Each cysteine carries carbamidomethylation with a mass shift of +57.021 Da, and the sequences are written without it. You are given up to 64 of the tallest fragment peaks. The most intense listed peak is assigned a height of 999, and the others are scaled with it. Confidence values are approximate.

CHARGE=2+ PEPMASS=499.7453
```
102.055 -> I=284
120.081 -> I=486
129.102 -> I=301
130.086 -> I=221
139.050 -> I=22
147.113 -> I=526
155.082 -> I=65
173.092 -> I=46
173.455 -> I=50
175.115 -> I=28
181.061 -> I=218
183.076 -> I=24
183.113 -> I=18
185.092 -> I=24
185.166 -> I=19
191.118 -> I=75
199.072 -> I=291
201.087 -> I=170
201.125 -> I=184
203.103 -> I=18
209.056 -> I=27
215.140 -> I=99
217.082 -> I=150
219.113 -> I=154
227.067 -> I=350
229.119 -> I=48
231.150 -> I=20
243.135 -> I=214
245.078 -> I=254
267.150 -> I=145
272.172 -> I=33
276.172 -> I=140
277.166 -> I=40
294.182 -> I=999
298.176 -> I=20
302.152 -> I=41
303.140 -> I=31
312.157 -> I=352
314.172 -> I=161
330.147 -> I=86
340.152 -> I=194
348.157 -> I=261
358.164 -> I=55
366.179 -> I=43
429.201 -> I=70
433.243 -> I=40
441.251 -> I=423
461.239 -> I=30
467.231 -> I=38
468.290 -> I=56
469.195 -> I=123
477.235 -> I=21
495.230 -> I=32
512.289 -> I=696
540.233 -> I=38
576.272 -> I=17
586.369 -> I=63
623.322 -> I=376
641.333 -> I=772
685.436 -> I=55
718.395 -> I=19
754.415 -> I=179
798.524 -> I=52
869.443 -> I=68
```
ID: EDIEAFFK
Conf.: confident
PTMs: none | Calculated monoisotopic mass: 997.4757 Da | Share of listed intensity explained: 81% | Bonds covered: 7 of 7 | Protein match: 8-amino-7-oxononanoate synthase (bioF, D5RDM5) | Organism: Fusobacterium nucleatum
Peak annotations:
102.055 a1
120.081 immonium F
129.102 y1-H2O
130.086 y1-NH3
147.113 y1
173.092 int(EA-CO)
183.076 int(EA-H2O)
191.118 int(AF-CO)
201.087 int(EA)
201.125 int(DI-CO)
215.140 int(IE-CO)
217.082 a2
219.113 int(AF)
227.067 b2-H2O
229.119 int(DI)
243.135 int(IE)
245.078 b2
276.172 y2-H2O
294.182 y2
314.172 int(IEA)
330.147 int(EAF-H2O)
340.152 b3-H2O
348.157 int(EAF)
358.164 b3
429.201 int(DIEA)
441.251 y3
461.239 int(IEAF)
469.195 b4-H2O
512.289 y4
540.233 b5-H2O
623.322 y5-H2O
641.333 y5
754.415 y6
869.443 y7

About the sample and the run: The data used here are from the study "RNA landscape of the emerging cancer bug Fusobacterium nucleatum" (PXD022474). Derived from Fusobacterium nucleatum subsp. nucleatum ATCC 23726. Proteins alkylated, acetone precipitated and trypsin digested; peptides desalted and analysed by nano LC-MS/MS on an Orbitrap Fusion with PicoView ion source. Sample conditions: strain: ATCC 23726. Proteolytic enzyme: trypsin. Peptides were fragmented with HCD and the spectra were recorded on Orbitrap Fusion.